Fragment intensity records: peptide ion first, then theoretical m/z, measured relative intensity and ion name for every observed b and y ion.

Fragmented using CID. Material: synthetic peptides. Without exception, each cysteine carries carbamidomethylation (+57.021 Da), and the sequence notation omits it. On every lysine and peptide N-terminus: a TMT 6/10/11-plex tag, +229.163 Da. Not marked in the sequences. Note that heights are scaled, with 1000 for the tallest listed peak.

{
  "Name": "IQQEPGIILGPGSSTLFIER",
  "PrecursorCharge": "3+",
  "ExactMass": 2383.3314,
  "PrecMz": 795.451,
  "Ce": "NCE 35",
  "ions": [[304.1616, 71, "y2"], [343.2543, 48, "b1"], [417.2456, 167, "y3"], [433.2425, 95, "y7^2"], [471.3128, 71, "b2"], [476.7585, 95, "y8^2"], [505.2693, 48, "y9^2"], [553.7957, 762, "y10^2"], [564.3140, 476, "y4"], [582.3064, 548, "y11^2"], [599.3714, 71, "b3"], [638.8484, 310, "y12^2"], [677.3981, 381, "y5"], [695.3904, 310, "y13^2"], [728.4140, 667, "b4"], [751.9325, 476, "y14^2"], [778.4457, 667, "y6"], [780.4432, 310, "y15^2"], [825.4668, 95, "b5"], [828.9696, 262, "y16^2"], [865.4778, 286, "y7"], [882.4882, 262, "b6"], [893.4909, 95, "y17^2"], [952.5098, 214, "y8"], [957.5202, 95, "y18^2"], [995.5723, 619, "b7"], [1009.5313, 143, "y9"], [1021.5495, 167, "y19^2"], [1106.5841, 1000, "y10"], [1108.6564, 405, "b8"], [1163.6055, 595, "y11"], [1221.7405, 262, "b9"], [1276.6896, 95, "y12"], [1278.7620, 405, "b10"], [1432.8362, 95, "b12"]]
}

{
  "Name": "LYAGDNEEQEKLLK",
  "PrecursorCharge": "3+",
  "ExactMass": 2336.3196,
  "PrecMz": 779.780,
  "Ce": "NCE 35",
  "ions": [[343.2543, 200, "b1"], [376.2757, 330, "y1"], [480.3545, 210, "y4^2"], [489.3598, 240, "y2"], [506.3176, 210, "b2"], [544.8758, 130, "y5^2"], [577.3547, 140, "b3"], [602.4438, 200, "y3"], [608.9051, 320, "y6^2"], [634.3762, 70, "b4"], [673.4264, 340, "y7^2"], [737.9477, 130, "y8^2"], [749.4031, 630, "b5"], [794.9692, 860, "y9^2"], [852.4826, 70, "y10^2"], [863.4460, 70, "b6"], [868.4488, 400, "b11^2"], [880.9933, 420, "y11^2"], [916.5119, 470, "y12^2"], [924.9908, 350, "b12^2"], [959.7018, 90, "y4"], [981.5328, 410, "b13^2"], [992.4886, 120, "b7"], [998.0436, 1000, "y13^2"], [1088.7444, 60, "y5"], [1121.5312, 150, "b8"], [1216.8030, 40, "y6"], [1249.5898, 20, "b9"], [1378.6324, 80, "b10"], [1474.8881, 10, "y8"]]
}

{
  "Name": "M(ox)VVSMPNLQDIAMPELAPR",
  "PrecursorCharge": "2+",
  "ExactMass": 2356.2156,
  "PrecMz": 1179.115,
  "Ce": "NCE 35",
  "ions": [[456.2929, 91, "y4"], [476.2740, 91, "b2"], [575.3424, 182, "b3"], [662.3745, 182, "b4"], [682.3882, 636, "y6"], [793.4150, 273, "b5"], [813.4287, 273, "y7"], [884.4658, 273, "y8"], [997.5499, 727, "y9"], [1112.5769, 91, "y10"], [1360.6802, 91, "b10"], [1544.8014, 91, "b12"], [1564.8152, 1000, "y14"], [1675.8419, 182, "b13"], [1695.8557, 91, "y15"], [1782.8877, 273, "y16"], [1881.9562, 91, "y17"]]
}

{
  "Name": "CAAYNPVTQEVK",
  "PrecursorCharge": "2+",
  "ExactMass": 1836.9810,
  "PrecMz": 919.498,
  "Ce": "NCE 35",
  "ions": [[376.2757, 350, "y1"], [390.2009, 180, "b1"], [461.2380, 180, "b2"], [475.3441, 280, "y2"], [515.3107, 20, "y7^2"], [532.2751, 390, "b3"], [572.3322, 20, "y8^2"], [604.3867, 170, "y3"], [689.3824, 20, "y10^2"], [695.3384, 400, "b4"], [732.4453, 180, "y4"], [809.3813, 930, "b5"], [833.4930, 330, "y5"], [906.4341, 40, "b6"], [932.5614, 50, "y6"], [1005.5025, 210, "b7"], [1029.6141, 1000, "y7"], [1106.5502, 120, "b8"], [1143.6571, 410, "y8"], [1234.6088, 90, "b9"], [1306.7205, 240, "y9"], [1363.6514, 200, "b10"], [1377.7576, 140, "y10"], [1448.7947, 140, "y11"], [1462.7197, 290, "b11"]]
}

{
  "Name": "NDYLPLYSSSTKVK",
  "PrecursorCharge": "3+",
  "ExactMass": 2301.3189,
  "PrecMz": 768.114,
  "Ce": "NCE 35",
  "ions": [[344.2131, 59, "b1"], [376.2757, 306, "y1"], [459.2401, 541, "b2"], [467.3285, 106, "y4^2"], [475.3441, 212, "y2"], [510.8445, 165, "y5^2"], [554.3605, 129, "y6^2"], [597.8765, 141, "y7^2"], [622.3034, 306, "b3"], [679.4082, 212, "y8^2"], [735.3875, 765, "b4"], [784.4766, 929, "y10^2"], [832.6021, 106, "y3"], [841.0187, 176, "y11^2"], [914.4983, 1000, "b12^2"], [922.5503, 647, "y12^2"], [933.6497, 94, "y4"], [945.5243, 200, "b6"], [964.0325, 259, "b13^2"], [980.0638, 129, "y13^2"], [1020.6818, 94, "y5"], [1107.7137, 82, "y6"], [1108.5876, 82, "b7"], [1194.7458, 106, "y7"], [1195.6196, 71, "b8"], [1357.8091, 47, "y8"], [1369.6837, 12, "b10"], [1470.8932, 35, "y9"], [1567.9459, 59, "y10"]]
}

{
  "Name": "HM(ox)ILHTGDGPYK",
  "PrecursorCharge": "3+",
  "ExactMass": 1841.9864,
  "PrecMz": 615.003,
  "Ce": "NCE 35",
  "ions": [[257.6359, 19, "b2^2"], [314.1779, 57, "b3^2"], [318.6996, 38, "y3^2"], [367.2291, 38, "b1"], [370.7200, 57, "b4^2"], [376.2757, 226, "y1"], [404.7238, 19, "y5^2"], [433.2345, 76, "y6^2"], [439.2494, 208, "b5^2"], [483.7583, 151, "y7^2"], [489.7733, 170, "b6^2"], [514.2645, 94, "b2"], [518.2840, 132, "b7^2"], [539.3391, 113, "y2"], [552.2878, 226, "y8^2"], [575.7975, 1000, "b8^2"], [604.3082, 321, "b9^2"], [608.8298, 226, "y9^2"], [627.3486, 94, "b3"], [636.3918, 321, "y3"], [652.8346, 38, "b10^2"], [665.3718, 19, "y10^2"], [693.4133, 660, "y4"], [734.3662, 94, "b11^2"], [740.4327, 321, "b4"], [808.4402, 132, "y5"], [865.4617, 226, "y6"], [877.4916, 94, "b5"], [966.5094, 170, "y7"], [1103.5682, 19, "y8"]]
}

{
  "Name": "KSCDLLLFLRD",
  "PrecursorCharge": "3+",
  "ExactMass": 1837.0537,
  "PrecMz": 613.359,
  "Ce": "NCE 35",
  "ions": [[294.2177, 30, "b1^2"], [337.7337, 20, "b2^2"], [403.2299, 61, "y3"], [417.7490, 40, "b3^2"], [475.2625, 1000, "b4^2"], [531.8045, 182, "b5^2"], [550.2984, 61, "y4"], [582.8077, 51, "y9^2"], [587.4281, 30, "b1"], [588.3466, 465, "b6^2"], [644.8886, 556, "b7^2"], [663.3824, 111, "y5"], [718.4228, 364, "b8^2"], [774.9648, 111, "b9^2"], [776.4665, 101, "y6"], [834.4908, 20, "b3"], [889.5505, 354, "y7"], [1004.5775, 30, "y8"], [1251.6401, 30, "y10"]]
}

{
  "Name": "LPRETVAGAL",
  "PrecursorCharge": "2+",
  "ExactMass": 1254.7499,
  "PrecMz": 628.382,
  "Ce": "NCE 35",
  "ions": [[203.1390, 20, "y2"], [260.1605, 10, "y3"], [331.1976, 30, "y4"], [343.2543, 330, "b1"], [413.7528, 90, "b5^2"], [430.2660, 10, "y5"], [440.3070, 50, "b2"], [457.2587, 40, "y9^2"], [463.2870, 130, "b6^2"], [498.8056, 260, "b7^2"], [527.3163, 810, "b8^2"], [531.3137, 30, "y6"], [562.8349, 1000, "b9^2"], [596.4081, 300, "b3"], [725.4507, 30, "b4"], [816.4574, 20, "y8"], [826.4984, 30, "b5"], [913.5101, 870, "y9"], [925.5668, 90, "b6"], [996.6039, 120, "b7"], [1053.6254, 120, "b8"], [1124.6625, 60, "b9"]]
}

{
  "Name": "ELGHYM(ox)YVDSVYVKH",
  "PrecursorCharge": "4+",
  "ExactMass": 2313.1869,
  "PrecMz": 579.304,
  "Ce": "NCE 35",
  "ions": [[257.1710, 70, "y2^2"], [306.7052, 70, "y3^2"], [333.6923, 190, "b4^2"], [359.2128, 30, "b1"], [388.2368, 110, "y4^2"], [415.2239, 90, "b5^2"], [472.2969, 40, "b2"], [481.2870, 220, "y6^2"], [488.7416, 260, "b6^2"], [495.9252, 20, "y10^3"], [513.3347, 370, "y2"], [529.3184, 150, "b3"], [538.8005, 100, "y7^2"], [550.2796, 150, "y11^3"], [570.2733, 180, "b7^2"], [588.3347, 40, "y8^2"], [595.9659, 20, "y12^3"], [612.4031, 140, "y3"], [619.8075, 160, "b8^2"], [666.3773, 240, "b4"], [669.8664, 320, "y9^2"], [677.3210, 630, "b9^2"], [720.3798, 290, "b14^3"], [720.8370, 1000, "b10^2"], [743.3841, 170, "y10^2"], [770.3712, 150, "b11^2"], [775.4664, 130, "y4"], [824.9158, 70, "y11^2"], [829.4406, 40, "b5"], [851.9028, 200, "b12^2"], [874.5348, 20, "y5"], [901.4371, 40, "b13^2"], [921.9559, 80, "y13^2"], [976.4760, 10, "b6"], [1076.5938, 10, "y7"]]
}